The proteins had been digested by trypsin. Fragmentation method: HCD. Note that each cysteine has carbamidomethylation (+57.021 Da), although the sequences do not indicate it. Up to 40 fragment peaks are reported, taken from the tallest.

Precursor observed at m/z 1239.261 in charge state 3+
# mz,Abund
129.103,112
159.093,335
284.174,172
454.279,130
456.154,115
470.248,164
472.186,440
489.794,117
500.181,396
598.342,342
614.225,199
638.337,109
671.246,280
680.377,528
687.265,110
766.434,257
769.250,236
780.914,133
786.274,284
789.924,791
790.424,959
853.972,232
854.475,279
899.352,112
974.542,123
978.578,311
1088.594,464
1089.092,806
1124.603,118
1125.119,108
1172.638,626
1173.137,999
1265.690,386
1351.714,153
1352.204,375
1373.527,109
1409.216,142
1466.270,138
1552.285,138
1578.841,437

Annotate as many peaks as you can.
y1-H2O = 129.10, immonium W = 159.09, y2 = 284.17, y4 = 454.28, PMLQ internal = 470.25, a4 = 472.19, y9^2+ = 489.79, b4 = 500.18, PMLQK internal = 598.34, b5 = 614.23, PAPMLQ internal = 638.34, b6 = 671.25, y6 = 680.38, b7-NH3 = 769.25, y14-H2O^2+ = 780.91, b7 = 786.27, y14^2+ = 789.92, y14^2+ 13C = 790.42, y15^2+ = 853.97, y15^2+ 13C = 854.48, b8 = 899.35, y17^2+ = 974.54, y9 = 978.58, y19^2+ = 1088.59, y19^2+ 13C = 1089.09, y21^2+ = 1172.64, y21^2+ 13C = 1173.14, y24^2+ = 1351.71, y24^2+ 13C = 1352.20, y25^2+ = 1409.22, y14 = 1578.84

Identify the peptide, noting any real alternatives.
(-17.03)-QSDWNGDLDGDWPAPMLQKPPYQDGLKPEGIHK (almost certain)